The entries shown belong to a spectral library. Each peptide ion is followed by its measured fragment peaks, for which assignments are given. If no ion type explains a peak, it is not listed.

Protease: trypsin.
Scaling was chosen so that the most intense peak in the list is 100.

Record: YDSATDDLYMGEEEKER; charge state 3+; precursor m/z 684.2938
(136.076) 100 immonium Y, (251.098) 25 a2, (279.098) 22 b2, (304.162) 5 y2, (332.110) 12 int TDD, (348.121) 10 b3-H2O, (561.299) 9 y4, (757.335) 8 y12 2+,
(819.393) 9 y6, (876.406) 70 y7, (1007.444) 61 y8, (1170.513) 50 y9, (1283.601) 9 y10, (1398.607) 10 y11, (1614.712) 16 y13, (1772.786) 13 y15
Estimated confidence: probable

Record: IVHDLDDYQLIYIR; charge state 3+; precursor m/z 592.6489
(136.075) 100 immonium Y, (175.116) 14 y1, (451.269) 48 y3, (564.343) 85 y4, (677.435) 78 y5, (693.353) 14 b6, (788.464) 22 y6-NH3, (805.494) 17 y6,
(808.383) 69 b7, (971.447) 23 b8, (1099.514) 16 b9
Estimated confidence: secure

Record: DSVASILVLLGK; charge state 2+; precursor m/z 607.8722
(147.112) 14 y1, (284.124) 83 b3-H2O, (302.134) 25 b3, (314.206) 12 int SIL, (317.219) 35 y3, (373.174) 14 b4, (385.248) 16 int ASIL, (413.276) 16 y4-NH3,
(430.304) 32 y4, (529.368) 19 y5, (642.458) 49 y6, (755.545) 12 y7, (842.571) 79 y8, (913.609) 100 y9
Estimated confidence: secure